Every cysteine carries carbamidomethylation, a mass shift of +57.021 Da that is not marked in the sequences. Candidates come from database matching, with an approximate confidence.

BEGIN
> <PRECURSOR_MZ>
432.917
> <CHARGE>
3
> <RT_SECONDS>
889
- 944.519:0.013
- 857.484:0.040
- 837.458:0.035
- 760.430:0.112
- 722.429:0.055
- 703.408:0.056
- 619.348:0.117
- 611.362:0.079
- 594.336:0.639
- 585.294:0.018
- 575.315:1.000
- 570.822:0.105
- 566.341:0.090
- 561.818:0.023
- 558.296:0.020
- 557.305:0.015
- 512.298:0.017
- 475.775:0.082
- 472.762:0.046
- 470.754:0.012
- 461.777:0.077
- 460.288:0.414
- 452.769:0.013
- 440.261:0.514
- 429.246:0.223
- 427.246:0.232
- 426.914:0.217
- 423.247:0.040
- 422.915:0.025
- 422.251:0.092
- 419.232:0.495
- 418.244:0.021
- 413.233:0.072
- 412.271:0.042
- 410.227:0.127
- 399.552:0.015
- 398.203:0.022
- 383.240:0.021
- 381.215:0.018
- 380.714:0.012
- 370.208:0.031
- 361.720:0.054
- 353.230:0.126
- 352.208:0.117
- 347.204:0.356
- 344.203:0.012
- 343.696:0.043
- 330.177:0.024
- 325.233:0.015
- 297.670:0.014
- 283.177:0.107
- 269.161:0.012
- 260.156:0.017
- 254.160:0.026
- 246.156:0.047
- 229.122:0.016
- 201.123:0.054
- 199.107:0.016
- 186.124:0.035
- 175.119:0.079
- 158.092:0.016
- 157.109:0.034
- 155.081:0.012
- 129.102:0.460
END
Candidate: RPVSPGKDITAR [very high, 99%]
Mods: none | Molecular formula: C55H97N19O17 | Theoretical neutral mass: 1295.7310 Da | Intensity explained: 83% | Cleavages seen: 11 of 11 | Observed mass: 1295.729 Da | Order taken from the database: none
Assignments: 155.081 is internal-PG | 157.109 is y(1)-H2O | 158.092 is y(1)-NH3 | 175.119 is y(1) | 186.124 is internal-GK | 246.156 is y(2) | 254.160 is b(2) | 260.156 is b(5)-H2O++ | 269.161 is b(5)++ | 283.177 is internal-PGK | 297.670 is b(6)++ | 325.233 is a(3) | 330.177 is y(3)-NH3 | 343.696 is y(6)-NH3++ | 347.204 is y(3) | 352.208 is y(6)++ | 353.230 is b(3) | 361.720 is b(7)++ | 370.208 is internal-SPGK | 381.215 is internal-PVSP | 398.203 is internal-PGKD | 410.227 is b(8)-H2O++ | 419.232 is b(8)++ | 422.251 is b(4)-H2O | 426.914 is parent-H2O+++ | 427.246 is parent-NH3+++ | 429.246 is y(8)++ | 440.261 is b(4) | 460.288 is y(4) | 472.762 is y(9)++ | 475.775 is b(9)++ | 557.305 is y(5)-H2O | 561.818 is b(11)++ | 566.341 is a(6) | 570.822 is y(11)++ | 575.315 is y(5) | 594.336 is b(6) | 703.408 is y(6) | 722.429 is b(7) | 760.430 is y(7) | 837.458 is b(8) | 857.484 is y(8) | 944.519 is y(9)

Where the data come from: Experimental condition: run type: standard. Fragmentation = HCD. Origin: chemical peptide synthesis.